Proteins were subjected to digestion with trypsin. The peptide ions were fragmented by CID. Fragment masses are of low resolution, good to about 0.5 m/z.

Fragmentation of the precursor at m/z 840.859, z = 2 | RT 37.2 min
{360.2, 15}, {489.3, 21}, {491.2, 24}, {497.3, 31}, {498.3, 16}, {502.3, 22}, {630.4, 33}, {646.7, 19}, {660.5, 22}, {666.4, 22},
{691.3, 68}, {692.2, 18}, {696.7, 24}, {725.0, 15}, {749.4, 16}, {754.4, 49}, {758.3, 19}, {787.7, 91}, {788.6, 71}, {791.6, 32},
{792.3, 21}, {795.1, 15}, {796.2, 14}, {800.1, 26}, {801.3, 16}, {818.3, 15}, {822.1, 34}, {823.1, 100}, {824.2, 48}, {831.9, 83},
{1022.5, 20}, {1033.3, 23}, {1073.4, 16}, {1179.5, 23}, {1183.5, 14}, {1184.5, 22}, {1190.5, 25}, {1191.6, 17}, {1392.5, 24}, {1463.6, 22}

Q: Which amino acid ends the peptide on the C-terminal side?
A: That is lysine (K).

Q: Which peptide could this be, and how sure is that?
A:
1. (ac)-MDSGGGDSSGSAGAAAAAAK: 99%

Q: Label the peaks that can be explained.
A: y4 (360.2); y6 (502.3); y8 (630.4); y15 (1191.6); y19^2 (754.4); b8 (749.4); b14 (1179.5); b17 (1392.5); b18 (1463.6); b9-H2O (818.3); b12-H2O (1033.3); p-H2O^2 (831.9)

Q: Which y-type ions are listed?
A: y4, y6, y8, y15 and y19.

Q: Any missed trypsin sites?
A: No missed sites.

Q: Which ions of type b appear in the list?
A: b8, b14, b17 and b18.